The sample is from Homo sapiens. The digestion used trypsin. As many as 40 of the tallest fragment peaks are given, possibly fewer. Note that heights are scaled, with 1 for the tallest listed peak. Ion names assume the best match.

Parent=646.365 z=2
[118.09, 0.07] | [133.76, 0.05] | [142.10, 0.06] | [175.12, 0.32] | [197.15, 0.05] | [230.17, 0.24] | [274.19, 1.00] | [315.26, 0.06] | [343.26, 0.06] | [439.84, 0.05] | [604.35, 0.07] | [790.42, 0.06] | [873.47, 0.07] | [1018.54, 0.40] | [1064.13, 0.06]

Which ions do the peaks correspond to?
175.12 → y1+
274.19 → y2+
343.26 → b1+
604.35 → b4+
790.42 → b5+
1018.54 → b7+
315.26 → a1+
230.17 → tag ion

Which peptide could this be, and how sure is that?
[TMT6plex]-LSSSWLDVR, 99%

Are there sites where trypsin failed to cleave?
The peptide contains none.

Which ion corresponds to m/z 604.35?
The identity of the m/z 604.35 peak is b4+: the first 4 residues (LSSS), charge 1+.

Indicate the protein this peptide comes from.
Interleukin-1 receptor-associated kinase 3 (IRAK3, Q9Y616), residues 48 to 56.

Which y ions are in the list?
y1 and y2.